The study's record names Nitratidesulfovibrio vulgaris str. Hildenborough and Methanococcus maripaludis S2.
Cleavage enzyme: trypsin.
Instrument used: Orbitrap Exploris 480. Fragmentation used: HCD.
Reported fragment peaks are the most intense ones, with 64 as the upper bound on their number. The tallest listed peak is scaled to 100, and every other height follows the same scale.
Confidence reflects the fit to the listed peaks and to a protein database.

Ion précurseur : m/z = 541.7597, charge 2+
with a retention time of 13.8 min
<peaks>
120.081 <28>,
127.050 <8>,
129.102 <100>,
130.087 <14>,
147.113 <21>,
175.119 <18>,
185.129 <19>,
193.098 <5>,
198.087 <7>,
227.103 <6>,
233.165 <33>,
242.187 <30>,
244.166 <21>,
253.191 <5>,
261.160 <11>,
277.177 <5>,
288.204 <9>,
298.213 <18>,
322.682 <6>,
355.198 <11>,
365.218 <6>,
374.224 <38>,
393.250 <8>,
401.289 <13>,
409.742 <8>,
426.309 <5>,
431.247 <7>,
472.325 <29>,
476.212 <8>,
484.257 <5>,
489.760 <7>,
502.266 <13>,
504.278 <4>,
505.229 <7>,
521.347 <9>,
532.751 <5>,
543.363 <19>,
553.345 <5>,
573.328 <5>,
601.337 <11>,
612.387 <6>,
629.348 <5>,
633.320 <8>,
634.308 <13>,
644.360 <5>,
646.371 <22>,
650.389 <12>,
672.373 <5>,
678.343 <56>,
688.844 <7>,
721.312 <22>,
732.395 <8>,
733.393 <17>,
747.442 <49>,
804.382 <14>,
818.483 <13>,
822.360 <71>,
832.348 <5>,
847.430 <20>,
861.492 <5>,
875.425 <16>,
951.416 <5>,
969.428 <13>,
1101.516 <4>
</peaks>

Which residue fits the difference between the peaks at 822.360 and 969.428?
The peaks are 147.068 apart, matching phenylalanine (F) with residue mass 147.068.

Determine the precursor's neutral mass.
A neutral mass of 1081.505 Da follows from (m/z − 1.00728) × 2.

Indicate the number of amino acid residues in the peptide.
The peptide has 9 residues.

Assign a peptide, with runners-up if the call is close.
LFTSENTDR (0.99)

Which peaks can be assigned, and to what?
120.081 immonium F, 175.119 y1, 233.165 a2, 261.160 b2, 476.212 y8-H2O²⁺, 532.751 precursor-H2O²⁺, 721.312 y6, 822.360 y7, 951.416 y8-H2O, 969.428 y8